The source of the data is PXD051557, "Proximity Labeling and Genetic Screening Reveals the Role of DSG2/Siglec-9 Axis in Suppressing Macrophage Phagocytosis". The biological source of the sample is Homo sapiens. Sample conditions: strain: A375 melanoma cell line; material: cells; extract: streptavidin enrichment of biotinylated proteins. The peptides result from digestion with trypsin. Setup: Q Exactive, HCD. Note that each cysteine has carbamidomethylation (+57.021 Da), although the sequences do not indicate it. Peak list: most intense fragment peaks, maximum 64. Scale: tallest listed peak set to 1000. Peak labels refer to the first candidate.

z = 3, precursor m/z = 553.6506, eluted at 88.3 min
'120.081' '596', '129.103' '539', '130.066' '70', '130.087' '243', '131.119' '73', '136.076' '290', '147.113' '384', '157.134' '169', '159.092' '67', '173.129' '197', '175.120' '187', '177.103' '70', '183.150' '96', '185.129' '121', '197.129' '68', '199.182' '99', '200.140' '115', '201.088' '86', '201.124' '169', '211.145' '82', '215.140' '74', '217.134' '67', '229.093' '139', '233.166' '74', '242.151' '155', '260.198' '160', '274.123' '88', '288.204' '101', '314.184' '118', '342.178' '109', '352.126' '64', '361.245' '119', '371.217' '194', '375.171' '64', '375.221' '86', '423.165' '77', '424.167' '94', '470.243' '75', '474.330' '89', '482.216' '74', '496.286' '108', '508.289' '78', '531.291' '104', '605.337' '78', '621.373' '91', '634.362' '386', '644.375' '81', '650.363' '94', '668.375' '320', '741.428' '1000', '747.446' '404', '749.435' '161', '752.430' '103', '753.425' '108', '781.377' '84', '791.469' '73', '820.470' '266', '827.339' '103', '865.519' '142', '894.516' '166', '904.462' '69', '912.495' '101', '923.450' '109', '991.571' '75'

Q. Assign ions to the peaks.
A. 120.081 -> Imm-F; 129.103 -> y1-H2O; 747.446 -> y6; 634.362 -> y5; 147.113 -> y1; 668.375 -> b7; 130.087 -> y1-NH3; 894.516 -> y7; 260.198 -> y2; 229.093 -> b3; 361.245 -> y3; 314.184 -> a4; 342.178 -> b4; 496.286 -> y8++; 912.495 -> b9; 650.363 -> b7-H2O; 474.330 -> y4; 991.571 -> y8; 375.171 -> internal CLT

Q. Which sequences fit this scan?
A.
1. GGNIKPTPFLCLTLK | 0.99

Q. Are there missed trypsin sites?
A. Zero.

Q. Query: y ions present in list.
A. y1, y2, y3, y4, y5, y6, y7 and y8.